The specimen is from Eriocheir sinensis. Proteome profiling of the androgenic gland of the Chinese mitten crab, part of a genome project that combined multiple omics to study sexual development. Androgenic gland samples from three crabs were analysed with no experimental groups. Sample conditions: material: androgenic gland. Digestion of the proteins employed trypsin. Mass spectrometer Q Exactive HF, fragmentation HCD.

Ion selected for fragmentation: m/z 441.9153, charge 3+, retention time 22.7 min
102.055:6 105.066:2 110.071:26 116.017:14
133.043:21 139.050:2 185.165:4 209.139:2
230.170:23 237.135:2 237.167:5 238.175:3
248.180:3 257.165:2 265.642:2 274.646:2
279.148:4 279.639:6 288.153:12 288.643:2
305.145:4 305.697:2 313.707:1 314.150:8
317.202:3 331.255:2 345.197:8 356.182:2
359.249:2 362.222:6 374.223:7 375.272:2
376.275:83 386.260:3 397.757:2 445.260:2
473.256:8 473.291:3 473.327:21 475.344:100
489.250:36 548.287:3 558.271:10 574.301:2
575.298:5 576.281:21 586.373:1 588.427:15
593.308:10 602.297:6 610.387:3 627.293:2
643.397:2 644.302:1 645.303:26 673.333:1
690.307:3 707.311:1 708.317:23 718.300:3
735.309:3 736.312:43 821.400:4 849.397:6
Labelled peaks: y1 +K(tmt) (376.275) | y2 +V (475.344) | y2²⁺ (238.175) | y3 +I (588.427) | b1 +(tmt)-S (317.202) | b2 +G (374.223) | b3 +D (489.250) | b4 +S (576.281) | b5 +C(cam) (736.312) | b6 +I (849.397) | y1-NH3 (359.249) | b4-H2O (558.271) | b5-H2O (718.300) | a4 (548.287) | a5 (708.317) | a6 (821.400) | C(cam) immonium (133.043) | tag ion (230.170)
Proposed sequence: (tmt)-SGDSC(cam)IVK(tmt) (confident)
Chemical formula: C50[13C]8H100N12[15N]2O18S
Theoretical neutral mass: 1322.7270 Da
Precursor error: -2.2 ppm
Share of listed intensity explained: 63%
Bonds covered: 7 of 7
Stretches of unproven order: none